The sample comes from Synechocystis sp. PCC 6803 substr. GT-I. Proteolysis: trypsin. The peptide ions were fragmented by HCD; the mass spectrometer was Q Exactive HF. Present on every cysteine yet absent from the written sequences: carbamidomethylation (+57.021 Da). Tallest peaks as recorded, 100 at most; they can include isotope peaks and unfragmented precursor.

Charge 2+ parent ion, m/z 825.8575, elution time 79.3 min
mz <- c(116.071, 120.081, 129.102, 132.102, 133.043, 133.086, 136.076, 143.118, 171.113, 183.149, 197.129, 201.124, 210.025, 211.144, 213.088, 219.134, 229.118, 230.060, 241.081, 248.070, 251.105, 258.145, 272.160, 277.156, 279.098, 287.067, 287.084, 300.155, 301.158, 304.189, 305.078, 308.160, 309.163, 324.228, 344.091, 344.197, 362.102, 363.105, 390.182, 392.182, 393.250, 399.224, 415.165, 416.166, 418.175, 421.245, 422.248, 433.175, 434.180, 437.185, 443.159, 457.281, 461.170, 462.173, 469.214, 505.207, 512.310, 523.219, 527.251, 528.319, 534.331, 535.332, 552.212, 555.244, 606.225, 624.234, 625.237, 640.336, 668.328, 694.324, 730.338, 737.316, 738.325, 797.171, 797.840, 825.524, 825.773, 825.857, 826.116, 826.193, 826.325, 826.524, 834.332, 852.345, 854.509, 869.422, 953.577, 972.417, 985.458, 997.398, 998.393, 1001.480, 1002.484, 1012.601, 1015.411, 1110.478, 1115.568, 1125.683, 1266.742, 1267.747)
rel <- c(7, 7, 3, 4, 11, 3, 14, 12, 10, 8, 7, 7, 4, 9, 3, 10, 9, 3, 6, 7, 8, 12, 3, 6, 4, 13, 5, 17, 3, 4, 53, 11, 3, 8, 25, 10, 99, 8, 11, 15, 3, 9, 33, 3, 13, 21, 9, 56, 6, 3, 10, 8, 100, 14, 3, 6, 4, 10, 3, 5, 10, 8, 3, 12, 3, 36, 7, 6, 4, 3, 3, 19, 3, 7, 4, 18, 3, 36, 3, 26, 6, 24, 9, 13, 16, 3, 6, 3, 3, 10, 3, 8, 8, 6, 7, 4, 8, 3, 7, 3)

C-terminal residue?
S, serine.

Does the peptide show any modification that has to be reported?
Yes, it is modified: formylation on the N-terminus and oxidation on M2.

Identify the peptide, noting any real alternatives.
[+27.9949]-EM[+15.9949]GVYLDYICSGLS
Reliability: 90%

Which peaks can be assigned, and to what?
461.170: b4
362.102: b3
433.175: a4
305.078: b2
624.234: b5
825.857: precursor^2
344.091: b3-H2O
737.316: b6
392.182: internal YLD
462.173: b4+i
136.076: Imm-Y
287.067: b2-H2O
418.175: internal ICSG
852.345: b7
555.244: internal YLDY
143.118: internal GL-CO
258.145: y3-H2O
133.043: Imm-C(cam)
219.134: y2
171.113: internal GL
523.219: y5
997.398: b8-H2O
443.159: b4-H2O
229.118: internal LD
834.332: b7-H2O
363.105: b3+i
251.105: internal DY-CO
625.237: b5+i
248.070: internal CS
201.124: y2-H2O
1015.411: b8
434.180: a4+i
505.207: y5-H2O
277.156: internal YL
241.081: b2-CH4SO
1110.478: b9-H2O
279.098: internal DY
552.212: internal DYIC
437.185: internal YIC
230.060: internal CS-H2O
738.325: b6+i
606.225: b5-H2O
998.393: b8-H2O+i

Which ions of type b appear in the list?
b2, b3, b4, b5, b6, b7 and b8.

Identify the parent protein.
Allophycocyanin beta chain (apcB, Q01952), residues 148 to 161.

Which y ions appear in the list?
y2 and y5.